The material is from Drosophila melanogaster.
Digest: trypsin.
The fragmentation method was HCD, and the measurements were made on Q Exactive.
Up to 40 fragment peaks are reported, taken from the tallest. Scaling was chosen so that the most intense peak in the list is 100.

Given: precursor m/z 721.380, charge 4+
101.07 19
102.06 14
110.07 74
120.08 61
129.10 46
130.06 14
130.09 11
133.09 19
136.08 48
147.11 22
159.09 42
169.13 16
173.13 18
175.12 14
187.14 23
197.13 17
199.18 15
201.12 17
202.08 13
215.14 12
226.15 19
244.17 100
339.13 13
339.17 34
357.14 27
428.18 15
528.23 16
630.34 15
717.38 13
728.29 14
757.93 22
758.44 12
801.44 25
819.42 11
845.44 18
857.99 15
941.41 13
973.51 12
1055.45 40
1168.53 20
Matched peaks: 147.11 [y1], 244.17 [y2], 757.93 [y13²⁺], 801.44 [y14²⁺], 857.99 [y15²⁺], 357.14 [b4], 428.18 [b5], 728.29 [b7], 941.41 [b9], 1055.45 [b10], 528.23 [b10²⁺], 1168.53 [b11], 129.10 [y1-H2O], 130.09 [y1-NH3], 226.15 [y2-H2O], 339.13 [b4-H2O], 169.13 [internal PV-CO], 173.13 [internal LS-CO], 197.13 [internal PV], 201.12 [internal LS], 101.07 [Q immonium], 102.06 [E immonium], 110.07 [H immonium], 120.08 [F immonium], 136.08 [Y immonium]
Interpretation: [-17.0265]-QSSAAYHVNNLLSPVLFHEALQHVPK (0.90)
PTMs: cyclisation to pyroglutamate on the N-terminus; Formula: C132H200N36O37; Explained intensity: 72%; Cleavages seen: 10 of 25; Observed mass: 2881.491 Da